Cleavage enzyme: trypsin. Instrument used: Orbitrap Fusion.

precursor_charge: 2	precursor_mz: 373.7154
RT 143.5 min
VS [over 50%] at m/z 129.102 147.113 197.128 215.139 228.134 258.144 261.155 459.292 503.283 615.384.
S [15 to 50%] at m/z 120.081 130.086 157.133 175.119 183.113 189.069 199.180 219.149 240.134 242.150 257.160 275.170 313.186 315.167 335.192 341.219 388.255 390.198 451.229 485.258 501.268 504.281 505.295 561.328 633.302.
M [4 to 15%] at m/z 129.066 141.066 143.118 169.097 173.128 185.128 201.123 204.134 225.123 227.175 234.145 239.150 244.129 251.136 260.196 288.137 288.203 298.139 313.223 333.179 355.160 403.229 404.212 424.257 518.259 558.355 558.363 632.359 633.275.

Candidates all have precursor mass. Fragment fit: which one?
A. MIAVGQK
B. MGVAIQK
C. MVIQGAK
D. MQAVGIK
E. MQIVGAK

Chosen: B (MGVAIQK). Matches among the b and y ions: 3 for A, 8 for B, 4 for C, 3 for D and 3 for E.

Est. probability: 0.99
Fragment assignments: 129.102 [y1-H2O], 130.086 [y1-NH3], 147.113 [y1], 189.069 [b2], 228.134 [internal-GVA], 257.160 [y2-H2O], 258.144 [y2-NH3], 275.170 [y2], 288.137 [b3], 313.186 [internal-AIQ], 341.219 [internal-GVAI], 388.255 [y3], 459.292 [y4], 558.363 [y5], 615.384 [y6]